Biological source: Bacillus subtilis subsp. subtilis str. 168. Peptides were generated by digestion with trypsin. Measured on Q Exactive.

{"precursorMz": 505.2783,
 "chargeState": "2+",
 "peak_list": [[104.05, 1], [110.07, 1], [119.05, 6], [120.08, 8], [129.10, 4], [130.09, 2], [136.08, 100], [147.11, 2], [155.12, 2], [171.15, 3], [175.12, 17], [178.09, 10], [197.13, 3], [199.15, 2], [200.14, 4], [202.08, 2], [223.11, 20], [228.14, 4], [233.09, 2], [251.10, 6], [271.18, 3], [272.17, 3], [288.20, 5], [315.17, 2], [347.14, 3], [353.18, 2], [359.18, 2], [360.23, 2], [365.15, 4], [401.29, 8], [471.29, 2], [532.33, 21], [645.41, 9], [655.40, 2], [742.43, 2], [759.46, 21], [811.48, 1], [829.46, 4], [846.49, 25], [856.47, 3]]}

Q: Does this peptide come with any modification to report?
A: No, there is none to report.

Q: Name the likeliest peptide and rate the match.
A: YSNLMILR (firm)

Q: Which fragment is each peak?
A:
- 104.05: M immonium
- 136.08: Y immonium
- 175.12: y1
- 200.14: int. NL-CO
- 202.08: int. SN
- 223.11: a2
- 228.14: int. NL
- 233.09: b2-H2O
- 251.10: b2
- 271.18: y2-NH3
- 288.20: y2
- 315.17: int. SNL
- 347.14: b3-H2O
- 359.18: int. NLM
- 365.15: b3
- 401.29: y3
- 532.33: y4
- 645.41: y5
- 742.43: y6-NH3
- 759.46: y6
- 829.46: y7-NH3
- 846.49: y7

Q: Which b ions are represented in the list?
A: b2 and b3.

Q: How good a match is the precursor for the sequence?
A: The m/z should be 505.2786 in theory, so the error is -0.6 ppm.

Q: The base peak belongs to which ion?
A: The peak at m/z 136.08 is assigned to Y immonium, which represents the immonium ion of tyrosine.

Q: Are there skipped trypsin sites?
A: Missed cleavages: none.